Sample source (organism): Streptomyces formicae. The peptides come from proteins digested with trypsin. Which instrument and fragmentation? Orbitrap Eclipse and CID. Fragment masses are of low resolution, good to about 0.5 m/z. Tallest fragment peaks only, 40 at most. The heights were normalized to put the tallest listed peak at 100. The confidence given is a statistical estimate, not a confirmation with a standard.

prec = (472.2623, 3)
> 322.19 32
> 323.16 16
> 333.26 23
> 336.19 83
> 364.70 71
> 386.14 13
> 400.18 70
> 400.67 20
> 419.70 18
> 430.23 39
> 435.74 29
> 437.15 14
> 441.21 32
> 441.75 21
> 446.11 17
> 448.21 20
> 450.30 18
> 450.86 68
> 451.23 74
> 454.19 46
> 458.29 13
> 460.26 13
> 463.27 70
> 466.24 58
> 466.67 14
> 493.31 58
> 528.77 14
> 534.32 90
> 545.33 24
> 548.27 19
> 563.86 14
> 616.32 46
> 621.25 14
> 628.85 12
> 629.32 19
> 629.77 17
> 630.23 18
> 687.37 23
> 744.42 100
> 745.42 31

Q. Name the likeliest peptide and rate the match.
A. [TMTpro]-ASAHGAADALAR, probability 99%

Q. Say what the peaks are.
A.
336.19,b4²⁺
364.70,b5²⁺
400.18,b6²⁺
430.23,y4
435.74,b7²⁺
441.21,y9²⁺
463.27,b2
466.24,prec-H2O³⁺
493.31,b8²⁺
528.77,b9²⁺
534.32,b3
545.33,y5
616.32,y6
687.37,y7
744.42,y8
745.42,y8+i

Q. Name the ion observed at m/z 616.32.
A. The ion y6 gives the peak at m/z 616.32; it corresponds to the last 6 residues (ADALAR), charge 1+.

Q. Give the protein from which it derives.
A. Transcriptional regulator, LysR family (KY5_6909c, A0A291QK76), residues 264 to 275.

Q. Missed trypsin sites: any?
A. No.

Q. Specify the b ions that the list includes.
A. b2, b3, b4, b5, b6, b7, b8 and b9.